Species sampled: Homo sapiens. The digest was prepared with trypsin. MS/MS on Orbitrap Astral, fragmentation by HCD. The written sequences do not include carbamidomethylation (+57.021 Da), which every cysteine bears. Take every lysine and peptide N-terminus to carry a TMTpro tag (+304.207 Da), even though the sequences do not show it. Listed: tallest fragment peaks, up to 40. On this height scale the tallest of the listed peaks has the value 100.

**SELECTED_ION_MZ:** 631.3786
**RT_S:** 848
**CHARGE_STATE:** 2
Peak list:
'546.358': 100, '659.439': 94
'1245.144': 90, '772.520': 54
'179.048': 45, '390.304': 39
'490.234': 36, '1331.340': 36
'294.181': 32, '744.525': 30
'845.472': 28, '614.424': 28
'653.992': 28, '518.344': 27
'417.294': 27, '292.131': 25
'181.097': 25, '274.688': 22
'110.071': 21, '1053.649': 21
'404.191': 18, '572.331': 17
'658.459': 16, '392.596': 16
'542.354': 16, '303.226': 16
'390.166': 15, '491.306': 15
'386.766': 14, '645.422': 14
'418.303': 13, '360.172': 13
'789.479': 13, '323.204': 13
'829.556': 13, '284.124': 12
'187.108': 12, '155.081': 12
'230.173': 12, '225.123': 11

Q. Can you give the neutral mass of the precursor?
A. 1260.743 Da, from (m/z − 1.00728) × 2.

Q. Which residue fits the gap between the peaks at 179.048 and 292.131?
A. The gap comes to 113.083. The residue that fits is leucine or isoleucine (L/I), residue mass 113.084.

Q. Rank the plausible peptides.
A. LQIIPTLC
Conf.: 99%
Other possibilities: n/a

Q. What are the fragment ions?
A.
179.048	y_1+
292.131	y_2+
390.304	a_1+
418.303	b_1+
490.234	y_4+
546.358	b_2+
659.439	b_3+
744.525	a_4+
772.520	b_4+

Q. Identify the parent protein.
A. Gasdermin-E (GSDME, O60443), residues 410 to 417.

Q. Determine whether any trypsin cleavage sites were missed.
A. No missed cleavages.